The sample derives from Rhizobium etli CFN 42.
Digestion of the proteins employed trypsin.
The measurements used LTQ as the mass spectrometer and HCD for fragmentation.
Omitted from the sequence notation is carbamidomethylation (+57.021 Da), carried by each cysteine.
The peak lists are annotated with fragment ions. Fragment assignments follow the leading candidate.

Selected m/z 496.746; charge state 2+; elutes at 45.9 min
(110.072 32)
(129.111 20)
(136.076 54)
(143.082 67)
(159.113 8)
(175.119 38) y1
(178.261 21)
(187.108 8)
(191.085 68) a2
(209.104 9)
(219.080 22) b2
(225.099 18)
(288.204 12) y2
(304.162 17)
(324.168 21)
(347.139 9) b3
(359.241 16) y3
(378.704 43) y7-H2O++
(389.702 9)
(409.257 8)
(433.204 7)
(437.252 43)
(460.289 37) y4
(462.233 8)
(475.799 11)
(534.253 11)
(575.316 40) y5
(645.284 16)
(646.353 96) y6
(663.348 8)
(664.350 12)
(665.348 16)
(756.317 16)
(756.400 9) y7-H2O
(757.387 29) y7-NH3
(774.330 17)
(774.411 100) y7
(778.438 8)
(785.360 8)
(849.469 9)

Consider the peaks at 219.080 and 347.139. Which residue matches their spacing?
A gap of 128.059 fits glutamine (Q), residue mass 128.059.

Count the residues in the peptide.
Residue count: 9.

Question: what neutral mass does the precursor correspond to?
By the relation M = (m/z − 1.00728) × 2, M is 991.477 Da.

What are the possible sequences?
SMQADTALR - very high

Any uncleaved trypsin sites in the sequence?
No.